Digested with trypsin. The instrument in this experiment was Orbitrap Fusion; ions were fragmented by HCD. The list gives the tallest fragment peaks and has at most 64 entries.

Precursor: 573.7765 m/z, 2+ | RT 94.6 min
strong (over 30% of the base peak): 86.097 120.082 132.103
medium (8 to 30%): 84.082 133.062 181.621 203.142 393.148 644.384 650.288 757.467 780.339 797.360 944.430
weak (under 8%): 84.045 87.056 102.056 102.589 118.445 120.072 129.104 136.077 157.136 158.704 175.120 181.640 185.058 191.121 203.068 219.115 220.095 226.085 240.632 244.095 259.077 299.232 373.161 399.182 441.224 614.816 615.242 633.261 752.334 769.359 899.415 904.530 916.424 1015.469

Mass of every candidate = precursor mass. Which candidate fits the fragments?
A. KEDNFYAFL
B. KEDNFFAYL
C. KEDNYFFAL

Option: C; peptide: KEDNYFFAL. Matched b and y ions by option: 4 for A, 2 for B and 7 for C.

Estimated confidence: high, 95%
Labelled peaks:
132.103	y1
203.142	y2
650.288	b5
797.360	b6
399.182	b6++
944.430	b7
1015.469	b8
633.261	b5-NH3
780.339	b6-NH3
769.359	a6
191.121	int FA-CO
219.115	int FA
393.148	int DNY
84.045	immonium E-H2O
84.082	immonium K-NH3
86.097	immonium L/I
87.056	immonium N
102.056	immonium E
120.082	immonium F
136.077	immonium Y